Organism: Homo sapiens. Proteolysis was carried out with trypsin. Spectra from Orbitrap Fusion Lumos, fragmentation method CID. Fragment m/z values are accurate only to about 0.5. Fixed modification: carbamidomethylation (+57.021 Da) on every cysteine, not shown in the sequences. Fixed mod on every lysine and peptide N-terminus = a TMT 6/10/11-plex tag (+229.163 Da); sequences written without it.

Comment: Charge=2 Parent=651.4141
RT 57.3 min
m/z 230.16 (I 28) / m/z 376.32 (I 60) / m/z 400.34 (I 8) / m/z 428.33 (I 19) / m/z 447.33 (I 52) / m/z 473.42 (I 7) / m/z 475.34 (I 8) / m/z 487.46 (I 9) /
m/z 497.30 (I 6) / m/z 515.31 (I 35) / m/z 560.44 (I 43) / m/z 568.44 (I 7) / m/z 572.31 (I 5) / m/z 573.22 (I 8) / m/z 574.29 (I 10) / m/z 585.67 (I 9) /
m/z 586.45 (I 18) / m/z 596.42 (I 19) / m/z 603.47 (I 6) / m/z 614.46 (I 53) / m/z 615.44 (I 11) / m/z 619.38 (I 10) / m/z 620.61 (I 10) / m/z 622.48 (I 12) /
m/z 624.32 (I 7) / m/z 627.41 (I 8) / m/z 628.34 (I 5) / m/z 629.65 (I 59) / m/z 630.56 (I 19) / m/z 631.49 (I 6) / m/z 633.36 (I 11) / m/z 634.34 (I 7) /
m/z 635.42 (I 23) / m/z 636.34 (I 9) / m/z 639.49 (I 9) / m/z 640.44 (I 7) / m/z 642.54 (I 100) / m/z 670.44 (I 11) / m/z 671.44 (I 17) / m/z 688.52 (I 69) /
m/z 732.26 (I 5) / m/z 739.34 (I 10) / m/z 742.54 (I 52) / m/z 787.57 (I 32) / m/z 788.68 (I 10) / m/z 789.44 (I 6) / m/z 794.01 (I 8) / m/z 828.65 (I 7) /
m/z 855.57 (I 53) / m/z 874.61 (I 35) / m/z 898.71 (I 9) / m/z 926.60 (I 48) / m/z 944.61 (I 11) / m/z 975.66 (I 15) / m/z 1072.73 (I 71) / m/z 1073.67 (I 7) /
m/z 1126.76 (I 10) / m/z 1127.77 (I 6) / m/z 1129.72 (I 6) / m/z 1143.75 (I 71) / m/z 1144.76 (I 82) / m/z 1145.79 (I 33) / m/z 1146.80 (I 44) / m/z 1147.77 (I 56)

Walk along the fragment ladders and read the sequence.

The precursor ion (m/z 651.4141, charge 2+) has a neutral mass of 1300.814 Da.

y-ion series, C-terminus onward, starting at 19.018 (water plus a proton):
y1 376.32: +357.30 = K(+229.16)
y2 447.33: +71.01 = A
y3 560.44: +113.11 = L/I
y4 688.52: +128.08 = Q
y5 787.57: +99.05 = V
y6 874.61: +87.04 = S
y7 975.66: +101.05 = T
The gap from the last y ion to the whole peptide (MH+) is 326.16, which corresponds to P with the terminal +229.16

b series, read from the N-terminus, starting from a proton (1.007):
b2 428.33: +427.32 = maybe P + T, or V + V, after taking off the terminal +229.16; order not shown
b3 515.31: +86.98 = S
b4 614.46: +99.15 = V
b5 742.54: +128.08 = Q
b6 855.57: +113.03 = L/I
b7 926.60: +71.03 = A
Gap between the last b ion and the whole peptide (MH+, less water): 357.21 = K(+229.16)

Result: PTSVQLAK, 1300.812 Da (calculated). Note that the steps do not separate L from I.

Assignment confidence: 99%
Fragment assignments: {"y1 +K": 376.32, "y2 +A": 447.33, "y3 +L": 560.44, "y4 +Q": 688.52, "y5 +V": 787.57, "y6 +S": 874.61, "y7 +T": 975.66, "b2 +PT": 428.33, "b3 +S": 515.31, "b4 +V": 614.46, "b5 +Q": 742.54, "b6 +L": 855.57, "b7 +A": 926.60, "y4-NH3": 671.44, "b3-H2O": 497.30, "b4-H2O": 596.42, "a2": 400.34, "a3": 487.46, "a4": 586.45, "precursor-H2O²⁺": 642.54, "b4 13C": 615.44, "y5 13C": 788.68}